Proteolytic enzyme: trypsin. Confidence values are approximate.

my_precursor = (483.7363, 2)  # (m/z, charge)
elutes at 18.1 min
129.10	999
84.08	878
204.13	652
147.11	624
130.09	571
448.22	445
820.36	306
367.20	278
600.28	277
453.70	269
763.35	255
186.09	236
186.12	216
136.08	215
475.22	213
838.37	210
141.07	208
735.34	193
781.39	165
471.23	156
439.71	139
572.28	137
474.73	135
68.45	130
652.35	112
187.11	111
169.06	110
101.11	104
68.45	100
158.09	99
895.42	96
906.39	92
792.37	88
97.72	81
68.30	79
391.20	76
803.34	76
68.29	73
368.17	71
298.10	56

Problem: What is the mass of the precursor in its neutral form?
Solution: 965.458 Da, calculated as (m/z − 1.00728) × 2.

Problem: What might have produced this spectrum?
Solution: ANEREYGK
Probability: 0.99

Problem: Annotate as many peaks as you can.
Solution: 129.10 [y1-H2O], 84.08 [imm(K-NH3)], 204.13 [y2], 147.11 [y1], 130.09 [y1-NH3], 448.22 [y7++], 820.36 [b7], 367.20 [y3], 600.28 [b5], 763.35 [b6], 186.09 [b2], 186.12 [y2-H2O], 136.08 [imm(Y)], 475.22 [parent-NH3++], 735.34 [a6], 781.39 [y6], 471.23 [b4], 439.71 [y7-NH3++], 572.28 [a5], 474.73 [parent-H2O++], 652.35 [y5], 187.11 [y2-NH3], 169.06 [b2-NH3], 101.11 [imm(K)], 158.09 [a2], 895.42 [y7], 792.37 [a7], 391.20 [y6++], 803.34 [b7-NH3], 298.10 [b3-NH3]

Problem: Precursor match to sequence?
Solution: The theoretical m/z is 483.7356, which gives an error of +1.4 ppm.

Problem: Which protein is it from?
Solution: GMP synthase [glutamine-hydrolyzing] (guaA, P64296), residues 103 to 110.